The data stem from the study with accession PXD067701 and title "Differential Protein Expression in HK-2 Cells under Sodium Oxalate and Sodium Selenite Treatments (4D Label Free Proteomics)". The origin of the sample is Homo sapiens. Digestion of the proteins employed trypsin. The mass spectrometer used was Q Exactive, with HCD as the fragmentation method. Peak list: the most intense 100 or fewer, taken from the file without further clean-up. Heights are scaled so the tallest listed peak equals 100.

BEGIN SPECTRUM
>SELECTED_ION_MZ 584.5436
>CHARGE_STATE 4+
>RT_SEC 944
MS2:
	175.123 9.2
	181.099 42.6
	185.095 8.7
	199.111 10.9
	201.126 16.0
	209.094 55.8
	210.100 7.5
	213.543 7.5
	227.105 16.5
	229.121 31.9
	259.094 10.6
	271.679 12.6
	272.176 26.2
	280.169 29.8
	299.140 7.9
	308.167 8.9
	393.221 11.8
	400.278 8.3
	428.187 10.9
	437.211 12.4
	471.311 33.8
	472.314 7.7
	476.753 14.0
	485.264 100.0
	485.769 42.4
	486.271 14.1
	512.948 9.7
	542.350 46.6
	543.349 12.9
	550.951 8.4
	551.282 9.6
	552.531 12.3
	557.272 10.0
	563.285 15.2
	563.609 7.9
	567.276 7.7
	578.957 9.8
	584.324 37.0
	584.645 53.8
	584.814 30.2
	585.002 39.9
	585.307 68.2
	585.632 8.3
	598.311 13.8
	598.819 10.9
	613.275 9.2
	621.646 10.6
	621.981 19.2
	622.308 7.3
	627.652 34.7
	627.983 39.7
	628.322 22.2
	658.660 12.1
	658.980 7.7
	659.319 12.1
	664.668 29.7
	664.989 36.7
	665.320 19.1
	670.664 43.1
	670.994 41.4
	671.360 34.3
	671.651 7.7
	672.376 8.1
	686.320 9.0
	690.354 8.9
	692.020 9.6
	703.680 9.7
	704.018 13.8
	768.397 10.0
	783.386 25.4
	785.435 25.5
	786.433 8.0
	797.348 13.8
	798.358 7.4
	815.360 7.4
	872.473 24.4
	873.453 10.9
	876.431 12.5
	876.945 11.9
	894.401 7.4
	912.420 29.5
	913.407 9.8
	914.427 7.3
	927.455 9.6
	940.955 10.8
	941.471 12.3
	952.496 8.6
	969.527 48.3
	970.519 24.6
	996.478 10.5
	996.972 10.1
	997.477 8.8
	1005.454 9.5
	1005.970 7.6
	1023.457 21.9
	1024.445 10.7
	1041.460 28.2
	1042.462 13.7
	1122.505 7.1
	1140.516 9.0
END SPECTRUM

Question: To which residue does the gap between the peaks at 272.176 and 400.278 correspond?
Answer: The gap comes to 128.102. The residue that fits is lysine (K), residue mass 128.095.

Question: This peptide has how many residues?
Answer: 21 residues long.

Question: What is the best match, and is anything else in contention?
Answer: EPVEETDRPSPEPSNEAAKPR
Assignment confidence: 0.99

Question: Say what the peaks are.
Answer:
| m/z | ion |
|---|---|
| 175.123 | y1 +R |
| 272.176 | y2 +P |
| 400.278 | y3 +K |
| 471.311 | y4 +A |
| 542.350 | y5 +A |
| 271.679 | y5^2 |
| 785.435 | y7 +NE |
| 393.221 | y7^2 |
| 872.473 | y8 +S |
| 969.527 | y9 +P |
| 485.264 | y9^2 |
| 598.311 | y11^2 +PE |
| 690.354 | y13^2 +PS |
| 768.397 | y14^2 +R |
| 550.951 | y15^3 +D |
| 876.431 | y16^2 +T |
| 940.955 | y17^2 +E |
| 627.652 | y17^3 |
| 670.664 | y18^3 +E |
| 703.680 | y19^3 +V |
| 227.105 | b2 +EP |
| 1140.516 | b10 |
| 952.496 | y9-NH3 |
| 476.753 | y9-NH3^2 |
| 996.478 | y18-H2O^2 |
| 209.094 | b2-H2O |
| 308.167 | b3-H2O |
| 437.211 | b4-H2O |
| 1122.505 | b10-H2O |
| 1023.457 | b19-H2O^2 |
| 199.111 | a2 |
| 185.095 | internal-PS |
| 201.126 | internal-VE-CO |
| 229.121 | internal-VE |
| 259.094 | internal-EE |
| 299.140 | internal-PSN |
| 210.100 | b2-H2O iso1 |
| 472.314 | y4 iso1 |
| 485.769 | y9^2 iso1 |
| 486.271 | y9^2 iso2 |
| 543.349 | y5 iso1 |
| 551.282 | y15^3 iso1 |
| 627.983 | y17^3 iso1 |
| 628.322 | y17^3 iso2 |
| 670.994 | y18^3 iso1 |
| 704.018 | y19^3 iso1 |
| 786.433 | y7 iso1 |
| 996.972 | y18-H2O^2 iso1 |
| 997.477 | y18-H2O^2 iso2 |

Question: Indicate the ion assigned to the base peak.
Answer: It is y9^2 at m/z 485.264: the last 9 residues (PSNEAAKPR), charge 2+.

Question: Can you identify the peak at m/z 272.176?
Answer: It is y2 at m/z 272.176: the last 2 residues (PR), charge 1+.